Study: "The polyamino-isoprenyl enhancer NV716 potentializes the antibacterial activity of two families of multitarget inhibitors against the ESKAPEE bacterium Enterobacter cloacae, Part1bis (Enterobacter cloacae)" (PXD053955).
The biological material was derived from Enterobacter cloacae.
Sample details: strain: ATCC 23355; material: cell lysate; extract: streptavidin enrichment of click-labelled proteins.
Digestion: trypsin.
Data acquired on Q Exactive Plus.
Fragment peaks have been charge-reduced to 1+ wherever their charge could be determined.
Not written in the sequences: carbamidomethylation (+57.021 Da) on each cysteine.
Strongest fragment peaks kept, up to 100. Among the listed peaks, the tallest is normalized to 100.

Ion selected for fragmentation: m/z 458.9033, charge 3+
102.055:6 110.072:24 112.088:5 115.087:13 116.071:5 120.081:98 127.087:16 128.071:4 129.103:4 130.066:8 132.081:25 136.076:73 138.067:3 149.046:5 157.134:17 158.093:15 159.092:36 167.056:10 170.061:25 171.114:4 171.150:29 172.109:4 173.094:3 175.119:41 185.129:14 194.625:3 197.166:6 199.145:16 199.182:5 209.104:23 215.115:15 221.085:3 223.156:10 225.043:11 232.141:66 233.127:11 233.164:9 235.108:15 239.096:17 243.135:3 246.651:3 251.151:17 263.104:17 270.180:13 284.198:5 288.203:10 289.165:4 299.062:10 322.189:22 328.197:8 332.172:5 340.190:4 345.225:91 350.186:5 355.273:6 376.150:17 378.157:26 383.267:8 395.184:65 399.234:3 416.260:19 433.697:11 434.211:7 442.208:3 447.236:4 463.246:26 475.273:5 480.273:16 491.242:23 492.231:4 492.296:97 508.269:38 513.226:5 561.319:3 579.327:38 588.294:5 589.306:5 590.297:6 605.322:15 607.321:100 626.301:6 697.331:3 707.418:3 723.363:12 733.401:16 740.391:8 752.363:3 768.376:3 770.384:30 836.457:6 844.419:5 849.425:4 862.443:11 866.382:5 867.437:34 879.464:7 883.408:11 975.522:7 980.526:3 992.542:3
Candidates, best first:
1) WAHLPYDFLGR, probability 0.99
Modifications: none
Monoisotopic mass: 1373.6881 Da
Mass error: +0.0 ppm
Precursor neutral mass: 1373.688 Da
Order not shown by the fragments: W1-H3
Assignments:
175.119 y1
232.141 y2
345.225 y3
492.296 y4
246.651 y4^2
607.321 y5
770.384 y6
867.437 y7
980.526 y8
395.184 b3
508.269 b4
605.322 b5
883.408 b7
442.208 b7^2
158.093 y1-17
215.115 y2-17
328.197 y3-17
475.273 y4-17
589.306 y5-18
590.297 y5-17
849.425 y7-18
480.273 a4
171.114 int(LG)
209.104 int(AH)
223.156 int(HL-28)
235.108 int(DF-28)
251.151 int(HL)
263.104 int(DF)
322.189 int(AHL)
376.150 int(PYD)
110.072 immonium H
112.088 immonium R-17
120.081 immonium F
136.076 immonium Y
159.092 immonium W